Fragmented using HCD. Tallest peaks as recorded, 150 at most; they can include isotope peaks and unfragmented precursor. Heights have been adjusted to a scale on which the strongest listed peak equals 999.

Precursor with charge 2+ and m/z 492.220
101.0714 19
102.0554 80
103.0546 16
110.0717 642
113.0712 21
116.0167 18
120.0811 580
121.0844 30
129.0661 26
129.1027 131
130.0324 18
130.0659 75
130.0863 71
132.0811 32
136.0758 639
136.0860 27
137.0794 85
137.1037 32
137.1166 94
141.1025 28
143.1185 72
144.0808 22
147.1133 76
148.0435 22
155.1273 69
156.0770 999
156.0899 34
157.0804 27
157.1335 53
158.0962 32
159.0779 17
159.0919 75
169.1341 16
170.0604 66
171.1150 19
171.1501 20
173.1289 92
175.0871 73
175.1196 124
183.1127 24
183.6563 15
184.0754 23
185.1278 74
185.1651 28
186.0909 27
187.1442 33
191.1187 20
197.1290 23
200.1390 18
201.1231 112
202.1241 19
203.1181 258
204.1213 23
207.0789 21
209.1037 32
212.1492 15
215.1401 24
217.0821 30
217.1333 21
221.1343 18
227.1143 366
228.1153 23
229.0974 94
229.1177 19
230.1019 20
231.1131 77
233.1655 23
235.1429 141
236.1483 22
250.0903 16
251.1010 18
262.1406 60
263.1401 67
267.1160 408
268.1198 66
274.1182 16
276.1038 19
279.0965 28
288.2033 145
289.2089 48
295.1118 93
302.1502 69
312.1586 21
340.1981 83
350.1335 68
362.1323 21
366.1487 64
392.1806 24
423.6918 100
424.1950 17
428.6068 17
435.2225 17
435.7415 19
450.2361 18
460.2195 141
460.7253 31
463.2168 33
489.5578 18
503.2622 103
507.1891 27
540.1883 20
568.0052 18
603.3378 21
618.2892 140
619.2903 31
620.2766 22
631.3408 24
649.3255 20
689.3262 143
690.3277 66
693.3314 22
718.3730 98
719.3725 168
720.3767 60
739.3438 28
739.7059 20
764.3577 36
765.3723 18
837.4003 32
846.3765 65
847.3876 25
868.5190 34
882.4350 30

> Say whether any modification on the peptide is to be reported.
Yes. Modification(s): oxidation on M1.

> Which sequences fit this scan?
M[Oxidation]FADYLAH (high)

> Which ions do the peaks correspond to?
110.0717	imm. H
120.0811	imm. F
121.0844	imm. F isotope
136.0758	imm. Y
137.0794	imm. Y isotope
156.0770	y1
157.0804	y1 isotope
157.1335	internal LA-28
185.1278	internal LA
209.1037	y2-18
227.1143	y2
228.1153	y2 isotope
231.1131	b2-64
251.1010	internal DY-28
267.1160	a2
268.1198	a2 isotope
279.0965	internal DY
295.1118	b2
302.1502	b3-64
340.1981	y3
350.1335	internal ADY
366.1487	b3
392.1806	internal DYL
460.2195	prec-64(2+)
460.7253	prec-64(2+) isotope
463.2168	internal ADYL
503.2622	y4
618.2892	y5
619.2903	y5 isotope
689.3262	y6
690.3277	y6 isotope
764.3577	b7-64

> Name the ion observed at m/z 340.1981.
That peak, m/z 340.1981, is y3: the last 3 residues (LAH), charge 1+.

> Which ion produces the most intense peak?
Assignment for m/z 156.0770: y1, i.e. the last residue (H), charge 1+.

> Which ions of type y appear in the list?
y1, y2, y3, y4, y5 and y6.

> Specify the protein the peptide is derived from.
Coatomer subunit epsilon (COPE, O14579), residues 86 to 93.